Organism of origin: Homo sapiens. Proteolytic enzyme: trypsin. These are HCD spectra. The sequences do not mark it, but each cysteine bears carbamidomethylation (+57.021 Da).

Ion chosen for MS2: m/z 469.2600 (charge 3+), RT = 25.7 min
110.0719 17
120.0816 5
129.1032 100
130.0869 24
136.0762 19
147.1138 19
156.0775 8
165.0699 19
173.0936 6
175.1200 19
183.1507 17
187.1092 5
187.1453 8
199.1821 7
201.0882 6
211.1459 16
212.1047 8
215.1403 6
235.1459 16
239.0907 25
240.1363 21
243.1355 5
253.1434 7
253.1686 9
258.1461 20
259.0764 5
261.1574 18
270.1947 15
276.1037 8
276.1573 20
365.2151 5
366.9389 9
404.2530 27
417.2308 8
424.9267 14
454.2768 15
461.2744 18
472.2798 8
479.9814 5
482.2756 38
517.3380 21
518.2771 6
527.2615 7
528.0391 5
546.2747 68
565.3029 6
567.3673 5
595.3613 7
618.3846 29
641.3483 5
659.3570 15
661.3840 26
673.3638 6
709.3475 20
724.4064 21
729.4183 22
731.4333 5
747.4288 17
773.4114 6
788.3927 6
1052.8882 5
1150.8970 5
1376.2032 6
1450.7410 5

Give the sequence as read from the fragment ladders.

The precursor has m/z 469.2600 and charge 3+, which gives a neutral mass of 1404.758 Da.

y ladder, read from the C-terminal end, beginning with water plus a proton (19.018):
y1 147.1138: +128.0960 = K
y2 276.1573: +129.0435 = E
y3 404.2530: +128.0957 = K
y4 517.3380: +113.0850 = L/I
y5 618.3846: +101.0466 = T
y6 747.4288: +129.0442 = E
Subtract the last y ion from the whole peptide (MH+): 658.34 = unidentified residues

Reading the b ions from the N-terminus, with a proton (1.007) as the start:
b2 270.1947: +269.1874 = a gap consistent with L/I + R
b3 417.2308: +147.0361 = M(+15.99)
b4 546.2747: +129.0439 = E
b5 659.3570: +113.0823 = L/I

That gives (269.1874 Da)M[Oxidation]ELETLKEK; these steps do not settle the rest. Each L may be isoleucine.

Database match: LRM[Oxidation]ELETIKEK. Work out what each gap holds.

- LR: calculated 269.185, observed 269.1874
The whole peptide comes to 1404.765 Da, against 1404.758 measured.

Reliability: fairly high, 90%
Fragment annotation: 129.1032 y1-H2O, 130.0869 y1-NH3, 147.1138 y1, 253.1686 b2-NH3, 258.1461 y2-H2O, 270.1947 b2, 276.1573 y2, 365.2151 y6-H2O 2+, 404.2530 y3, 417.2308 b3, 472.2798 ETIK internal, 482.2756 b4-CH4SO, 517.3380 y4, 518.2771 a4, 546.2747 b4, 595.3613 b5-CH4SO, 618.3846 y5, 641.3483 b5-H2O, 659.3570 b5, 724.4064 b6-CH4SO, 729.4183 y6-H2O, 747.4288 y6